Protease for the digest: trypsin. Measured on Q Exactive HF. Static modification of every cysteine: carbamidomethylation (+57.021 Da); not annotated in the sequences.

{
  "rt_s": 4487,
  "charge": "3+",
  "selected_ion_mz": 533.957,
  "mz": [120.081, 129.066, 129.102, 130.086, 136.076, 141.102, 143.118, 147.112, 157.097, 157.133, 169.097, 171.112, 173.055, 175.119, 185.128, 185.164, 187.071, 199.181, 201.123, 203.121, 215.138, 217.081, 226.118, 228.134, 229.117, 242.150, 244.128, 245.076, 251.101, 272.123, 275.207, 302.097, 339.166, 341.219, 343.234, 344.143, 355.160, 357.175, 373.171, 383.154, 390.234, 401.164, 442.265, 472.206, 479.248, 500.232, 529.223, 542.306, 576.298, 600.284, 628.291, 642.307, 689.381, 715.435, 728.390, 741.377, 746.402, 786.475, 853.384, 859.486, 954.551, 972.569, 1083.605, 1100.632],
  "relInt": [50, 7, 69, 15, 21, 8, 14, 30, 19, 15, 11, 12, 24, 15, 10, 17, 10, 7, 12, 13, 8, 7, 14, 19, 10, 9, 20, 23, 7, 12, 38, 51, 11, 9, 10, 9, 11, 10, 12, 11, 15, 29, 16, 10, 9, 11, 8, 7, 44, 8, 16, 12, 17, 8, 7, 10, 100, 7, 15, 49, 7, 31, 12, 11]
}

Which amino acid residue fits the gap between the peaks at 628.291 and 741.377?
They sit 113.086 apart, and that matches leucine or isoleucine (L/I) (residue mass 113.084).

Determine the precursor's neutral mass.
(m/z − 1.00728) × 3 = 1598.849 Da.

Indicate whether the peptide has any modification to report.
Negative.

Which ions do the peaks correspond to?
147.112 -> y1, 275.207 -> y2, 390.234 -> y3, 576.298 -> y5, 689.381 -> y6, 746.402 -> y7, 859.486 -> y8, 972.569 -> y9, 1100.632 -> y10, 157.097 -> b2, 272.123 -> b3, 401.164 -> b4, 500.232 -> b5, 628.291 -> b6, 741.377 -> b7, 130.086 -> y1-NH3, 728.390 -> y7-H2O, 954.551 -> y9-H2O, 1083.605 -> y10-NH3, 542.306 -> y10-NH3 2+, 383.154 -> b4-H2O, 129.102 -> a2, 244.128 -> a3, 373.171 -> a4, 143.118 -> int(LG-CO), 171.112 -> int(LG), 173.055 -> int(GD), 187.071 -> int(GE), 201.123 -> int(EV-CO), 217.081 -> int(DE-CO), 228.134 -> int(VQ), 229.117 -> int(EV), 242.150 -> int(QL), 245.076 -> int(DE), 302.097 -> int(GDE), 339.166 -> int(EVQ-H2O), 341.219 -> int(VQL), 344.143 -> int(DEV), 357.175 -> int(EVQ), 472.206 -> int(DEVQ)

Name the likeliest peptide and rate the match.
VGDEVQLLGLGEDKK
Match probability: 99%

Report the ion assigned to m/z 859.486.
At m/z 859.486 the ion is y8, which denotes the last 8 residues (LGLGEDKK), charge 1+.

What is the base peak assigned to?
The signal at m/z 746.402 corresponds to y7, namely the last 7 residues (GLGEDKK), charge 1+.

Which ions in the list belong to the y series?
y1, y2, y3, y5, y6, y7, y8, y9 and y10.